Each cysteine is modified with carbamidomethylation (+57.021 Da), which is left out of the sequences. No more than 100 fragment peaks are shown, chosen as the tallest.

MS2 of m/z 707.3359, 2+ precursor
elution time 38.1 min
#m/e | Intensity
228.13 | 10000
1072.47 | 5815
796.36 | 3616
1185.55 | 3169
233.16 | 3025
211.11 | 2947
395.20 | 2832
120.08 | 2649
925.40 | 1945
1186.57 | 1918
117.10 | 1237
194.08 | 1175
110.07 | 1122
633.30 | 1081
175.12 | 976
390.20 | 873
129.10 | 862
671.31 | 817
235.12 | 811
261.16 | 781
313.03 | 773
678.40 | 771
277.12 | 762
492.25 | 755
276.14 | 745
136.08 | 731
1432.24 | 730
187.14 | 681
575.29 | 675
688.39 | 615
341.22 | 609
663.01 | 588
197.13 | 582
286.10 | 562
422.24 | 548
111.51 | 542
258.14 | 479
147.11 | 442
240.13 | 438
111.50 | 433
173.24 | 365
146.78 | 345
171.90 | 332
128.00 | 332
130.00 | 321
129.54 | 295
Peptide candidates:
1) VQIFEYNENTR at M+1, 90%
Formula: C62H93N17O21; Explained intensity: 63%; From protein: Nucleoporin SEH1 (SEH1L, Q96EE3); Order taken from the database: V1-Q2, N7-E8, N9-T10
Identified fragments:
228.13 b2
1072.47 y8
796.36 y6
1185.55 y9
233.16 internal IF-28
211.11 b2-17
120.08 imm F
925.40 y7
633.30 y5
175.12 y1
390.20 y3
261.16 internal IF
277.12 internal FE
136.08 imm Y
341.22 b3

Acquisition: Taxonomy: Homo sapiens. The protease used was trypsin. Peptides were fragmented with HCD.